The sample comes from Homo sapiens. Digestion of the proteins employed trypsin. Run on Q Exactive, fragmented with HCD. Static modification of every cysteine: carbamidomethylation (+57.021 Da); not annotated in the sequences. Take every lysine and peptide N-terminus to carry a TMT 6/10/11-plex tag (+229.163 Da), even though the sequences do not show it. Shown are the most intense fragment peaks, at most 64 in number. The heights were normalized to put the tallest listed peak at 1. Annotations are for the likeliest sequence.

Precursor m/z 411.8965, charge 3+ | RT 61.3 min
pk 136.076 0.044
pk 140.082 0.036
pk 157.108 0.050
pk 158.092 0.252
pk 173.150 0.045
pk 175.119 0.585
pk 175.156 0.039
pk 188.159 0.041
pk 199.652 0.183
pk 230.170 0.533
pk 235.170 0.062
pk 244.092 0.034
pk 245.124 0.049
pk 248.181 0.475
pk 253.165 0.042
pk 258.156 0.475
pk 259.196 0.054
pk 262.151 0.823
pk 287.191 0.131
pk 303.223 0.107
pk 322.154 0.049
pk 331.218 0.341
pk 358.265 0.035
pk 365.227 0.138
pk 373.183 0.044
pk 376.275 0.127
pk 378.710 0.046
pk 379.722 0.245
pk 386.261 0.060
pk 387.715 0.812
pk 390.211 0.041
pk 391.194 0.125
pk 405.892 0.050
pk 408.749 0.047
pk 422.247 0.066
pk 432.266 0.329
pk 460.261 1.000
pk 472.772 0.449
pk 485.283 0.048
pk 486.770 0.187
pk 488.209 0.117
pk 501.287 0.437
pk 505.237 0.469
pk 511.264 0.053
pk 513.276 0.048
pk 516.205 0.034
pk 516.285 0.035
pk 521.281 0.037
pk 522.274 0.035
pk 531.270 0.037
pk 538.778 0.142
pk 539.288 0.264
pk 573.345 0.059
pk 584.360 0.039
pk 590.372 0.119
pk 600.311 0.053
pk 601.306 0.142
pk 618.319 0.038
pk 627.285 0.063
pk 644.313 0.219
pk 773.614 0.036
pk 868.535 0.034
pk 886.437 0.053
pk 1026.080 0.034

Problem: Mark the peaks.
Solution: 175.119 -> y1, 262.151 -> y2, 391.194 -> y3, 505.237 -> y4, 387.715 -> y6^2, 331.218 -> b1, 460.261 -> b2, 573.345 -> b3, 365.227 -> b4^2, 422.247 -> b5^2, 486.770 -> b6^2, 157.108 -> y1-H2O, 158.092 -> y1-NH3, 245.124 -> y2-NH3, 373.183 -> y3-H2O, 488.209 -> y4-NH3, 644.313 -> y5-NH3, 378.710 -> y6-H2O^2, 886.437 -> y7-NH3, 521.281 -> b7-H2O^2, 303.223 -> a1, 432.266 -> a2, 405.892 -> precursor-H2O^3, 244.092 -> internal NE, 513.276 -> internal EIRN, 230.170 -> intact tag

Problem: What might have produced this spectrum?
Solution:
1. TEIRNESR, 99%

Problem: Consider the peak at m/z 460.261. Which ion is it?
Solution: The ion observed at m/z 460.261 is b2. It represents the first 2 residues (TE), charge 1+.